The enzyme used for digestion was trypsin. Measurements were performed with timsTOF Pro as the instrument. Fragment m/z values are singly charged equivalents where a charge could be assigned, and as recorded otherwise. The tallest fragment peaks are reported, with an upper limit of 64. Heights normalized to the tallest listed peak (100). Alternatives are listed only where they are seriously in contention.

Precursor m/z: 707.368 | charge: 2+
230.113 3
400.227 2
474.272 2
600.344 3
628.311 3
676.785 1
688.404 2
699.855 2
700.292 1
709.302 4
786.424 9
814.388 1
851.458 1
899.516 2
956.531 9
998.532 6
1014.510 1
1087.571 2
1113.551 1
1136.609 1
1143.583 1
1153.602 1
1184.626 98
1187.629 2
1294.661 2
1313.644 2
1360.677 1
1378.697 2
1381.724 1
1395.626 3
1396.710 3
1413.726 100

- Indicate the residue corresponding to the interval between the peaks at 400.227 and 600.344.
  Measured gap 200.117 versus residue mass 200.116: a match to lysine (K) with lactylation.

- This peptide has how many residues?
  Its length is 11 residues.

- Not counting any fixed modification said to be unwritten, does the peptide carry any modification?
  Yes, namely lactylation on K8.

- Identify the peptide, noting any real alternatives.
  1) TQPMGLWK[+72.0211]QPR	90%

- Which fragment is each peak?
  1413.726: prec | 1184.626: y9 | 956.531: y7 | 786.424: y5 | 628.311: b6 | 600.344: y4 | 230.113: b2 | 899.516: y6 | 400.227: y3 | 1087.571: y8 | 814.388: b7 | 1014.510: b8

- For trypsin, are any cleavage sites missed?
  None present.

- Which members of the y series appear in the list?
  y3, y4, y5, y6, y7, y8 and y9.